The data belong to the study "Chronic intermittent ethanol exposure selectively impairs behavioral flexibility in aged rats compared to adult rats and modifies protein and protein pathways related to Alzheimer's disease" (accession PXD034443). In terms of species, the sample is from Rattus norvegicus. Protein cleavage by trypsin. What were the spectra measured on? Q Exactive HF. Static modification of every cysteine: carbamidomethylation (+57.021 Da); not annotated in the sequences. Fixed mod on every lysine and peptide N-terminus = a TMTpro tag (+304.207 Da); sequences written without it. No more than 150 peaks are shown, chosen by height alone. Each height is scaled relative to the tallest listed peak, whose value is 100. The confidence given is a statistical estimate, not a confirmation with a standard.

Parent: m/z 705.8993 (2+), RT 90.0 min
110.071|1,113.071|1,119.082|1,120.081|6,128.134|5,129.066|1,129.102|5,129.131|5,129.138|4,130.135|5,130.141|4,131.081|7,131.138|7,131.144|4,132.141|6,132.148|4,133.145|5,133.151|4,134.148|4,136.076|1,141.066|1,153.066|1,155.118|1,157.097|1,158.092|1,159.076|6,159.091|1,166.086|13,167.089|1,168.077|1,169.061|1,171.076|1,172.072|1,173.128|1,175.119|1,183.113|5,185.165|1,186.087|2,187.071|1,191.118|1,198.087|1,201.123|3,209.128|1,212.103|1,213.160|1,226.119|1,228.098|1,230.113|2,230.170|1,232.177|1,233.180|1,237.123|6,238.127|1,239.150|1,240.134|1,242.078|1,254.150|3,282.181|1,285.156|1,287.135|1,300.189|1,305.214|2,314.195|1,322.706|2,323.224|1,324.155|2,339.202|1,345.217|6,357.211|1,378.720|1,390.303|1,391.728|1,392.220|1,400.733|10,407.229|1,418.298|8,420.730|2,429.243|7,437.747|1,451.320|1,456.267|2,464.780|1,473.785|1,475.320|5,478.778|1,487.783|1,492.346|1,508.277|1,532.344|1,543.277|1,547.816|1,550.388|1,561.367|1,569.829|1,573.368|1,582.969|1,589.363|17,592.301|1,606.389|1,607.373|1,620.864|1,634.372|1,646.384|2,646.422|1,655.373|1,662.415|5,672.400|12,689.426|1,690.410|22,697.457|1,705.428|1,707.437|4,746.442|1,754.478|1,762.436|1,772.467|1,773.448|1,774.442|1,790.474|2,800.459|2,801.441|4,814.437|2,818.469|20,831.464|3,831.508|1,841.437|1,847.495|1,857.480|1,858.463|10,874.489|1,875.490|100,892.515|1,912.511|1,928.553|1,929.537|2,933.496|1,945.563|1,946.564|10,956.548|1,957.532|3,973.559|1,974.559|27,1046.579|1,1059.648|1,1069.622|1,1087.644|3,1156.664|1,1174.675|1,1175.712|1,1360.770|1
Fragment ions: {"166.09": "y1 +F", "237.12": "y2 +A", "324.16": "y3 +S", "418.30": "b1 +L", "475.32": "b2 +G", "589.36": "b3 +N", "690.41": "b4 +T", "818.47": "b5 +Q", "875.49": "b6 +G", "974.56": "b7 +V", "1087.64": "b8 +I", "1174.68": "b9 +S", "672.40": "b4-H2O", "800.46": "b5-H2O", "801.44": "b5-NH3", "857.48": "b6-H2O", "858.46": "b6-NH3", "956.55": "b7-H2O", "957.53": "b7-NH3", "1156.66": "b9-H2O", "390.30": "a1", "561.37": "a3", "662.42": "a4", "790.47": "a5", "847.50": "a6", "946.56": "a7", "1059.65": "a8", "129.10": "internal-GV-CO", "131.08": "internal-SA-CO", "141.07": "internal-SA-H2O", "157.10": "internal-GV", "158.09": "internal-QG-CO", "159.08": "internal-SA", "172.07": "internal-GN", "173.13": "internal-IS-CO", "183.11": "internal-IS-H2O", "185.17": "internal-VI-CO", "186.09": "internal-QG", "201.12": "internal-IS", "212.10": "internal-TQ-H2O", "213.16": "internal-VI", "230.11": "internal-TQ", "285.16": "internal-QGV", "287.14": "internal-TQG", "357.21": "internal-GVIS", "120.08": "immonium F", "305.21": "cleaved tag", "128.13": "tag reporter", "129.13": "tag reporter", "129.14": "tag reporter", "130.14": "tag reporter", "130.14": "tag reporter", "131.14": "tag reporter", "131.14": "tag reporter", "132.14": "tag reporter", "132.15": "tag reporter", "133.15": "tag reporter", "133.15": "tag reporter", "134.15": "tag reporter", "167.09": "y1+i", "238.13": "y2+i"}
Possible sequences:
  LGNTQGVISAF (0.99)
Mass error: +0.1 ppm | Intensity explained: 82% | Cleavages seen: 10 of 10 | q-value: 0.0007 | Cleavage: one end was not made by the enzyme